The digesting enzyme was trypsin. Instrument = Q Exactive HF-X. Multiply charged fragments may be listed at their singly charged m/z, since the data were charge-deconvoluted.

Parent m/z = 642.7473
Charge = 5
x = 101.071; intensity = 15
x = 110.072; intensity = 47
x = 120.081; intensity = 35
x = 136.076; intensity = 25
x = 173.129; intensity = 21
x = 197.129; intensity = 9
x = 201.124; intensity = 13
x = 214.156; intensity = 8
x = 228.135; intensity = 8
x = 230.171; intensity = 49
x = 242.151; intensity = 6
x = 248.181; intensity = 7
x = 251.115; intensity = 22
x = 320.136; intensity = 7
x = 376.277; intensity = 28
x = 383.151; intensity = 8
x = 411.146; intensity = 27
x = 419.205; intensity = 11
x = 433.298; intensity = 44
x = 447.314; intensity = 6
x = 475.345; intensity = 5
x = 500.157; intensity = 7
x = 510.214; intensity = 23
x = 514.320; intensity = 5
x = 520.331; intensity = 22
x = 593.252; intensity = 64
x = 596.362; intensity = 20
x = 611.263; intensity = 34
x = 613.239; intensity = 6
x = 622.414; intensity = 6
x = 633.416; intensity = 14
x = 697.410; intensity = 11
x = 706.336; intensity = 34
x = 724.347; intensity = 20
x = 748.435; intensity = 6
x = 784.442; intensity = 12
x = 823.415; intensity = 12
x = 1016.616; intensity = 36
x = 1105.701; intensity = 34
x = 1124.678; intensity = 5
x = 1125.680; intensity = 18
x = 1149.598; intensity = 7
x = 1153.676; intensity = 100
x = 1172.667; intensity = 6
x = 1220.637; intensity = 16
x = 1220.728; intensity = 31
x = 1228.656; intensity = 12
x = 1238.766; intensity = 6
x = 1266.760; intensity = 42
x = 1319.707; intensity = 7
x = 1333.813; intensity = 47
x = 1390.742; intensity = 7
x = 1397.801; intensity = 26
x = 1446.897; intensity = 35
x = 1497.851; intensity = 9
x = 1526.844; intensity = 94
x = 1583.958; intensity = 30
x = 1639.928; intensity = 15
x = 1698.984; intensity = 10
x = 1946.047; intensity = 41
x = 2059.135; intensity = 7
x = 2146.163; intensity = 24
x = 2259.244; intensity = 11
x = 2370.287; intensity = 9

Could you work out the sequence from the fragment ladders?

With a charge of 5+, the precursor at m/z 642.7473 amounts to 3208.700 Da as a neutral molecule.

y ladder, starting at 19.018 for water plus a proton, read from the C-terminus:
y1 376.277: +357.259 = K(+229.16)
y3 520.331: +144.054 = a gap that could be G + S
y4 633.416: +113.085 = L/I
y6 1105.701: +472.285 = a gap that could be D + K(+229.16)
y7 1220.728: +115.027 = D
y8 1333.813: +113.085 = L/I
y9 1446.897: +113.084 = L/I
y10 1583.958: +137.061 = H
y11 1698.984: +115.026 = D
y13 1946.047: +247.063 = a gap that could be C(+57.02) + S
y14 2059.135: +113.088 = L/I
y15 2146.163: +87.028 = S
y16 2259.244: +113.081 = L/I
What remains between the final y ion and the whole peptide (MH+)? 950.46 = a gap (residues unknown)

b-ion series, N-terminus onward, starting at 1.007 (a proton):
b2 251.115: +250.108 = a gap that could be S + Y
b3 411.146: +160.031 = C(+57.02)
b4 510.214: +99.068 = V
b5 611.263: +101.049 = T
b6 724.347: +113.084 = L/I
b7 823.415: +99.068 = V

Given the precursor mass, the b ion at 823.415 and the y ion at 2259.244 break bonds that are 128.06 apart: Q

Sequence with mass gaps: (250.108 Da)C[+57.0215]VTLVQLSL(247.063 Da)DHLLD(472.285 Da)L(144.054 Da)K[+229.1629]. L stands for leucine or isoleucine, which have the same mass.

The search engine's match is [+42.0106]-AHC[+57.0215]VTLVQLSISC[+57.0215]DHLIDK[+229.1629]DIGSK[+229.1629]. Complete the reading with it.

250.108 Da is [+42.0106]-AH, whose residues add up to 250.107.
247.063 Da is SC[+57.0215], whose residues add up to 247.063.
472.285 Da is K[+229.1629]D, whose residues add up to 472.285.
144.054 Da is GS, whose residues add up to 144.053.
Total: 3208.699 Da calculated, 3208.700 Da from the precursor.

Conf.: 95%
Peak identities: 376.277 -> y1, 520.331 -> y3, 633.416 -> y4, 1105.701 -> y6, 1220.728 -> y7, 1333.813 -> y8, 1446.897 -> y9, 1583.958 -> y10, 1698.984 -> y11, 1946.047 -> y13, 2059.135 -> y14, 2146.163 -> y15, 2259.244 -> y16, 251.115 -> b2, 411.146 -> b3, 510.214 -> b4, 611.263 -> b5, 724.347 -> b6, 823.415 -> b7, 2370.287 -> y17-NH3, 593.252 -> b5-H2O, 706.336 -> b6-H2O, 383.151 -> a3, 173.129 -> internal-VT-CO, 201.124 -> internal-VT, 214.156 -> internal-QL-CO, 228.135 -> internal-VQ, 242.151 -> internal-QL, 500.157 -> internal-SC[+57.0215]DH, 101.071 -> immonium Q, 110.072 -> immonium H, 230.171 -> cleaved tag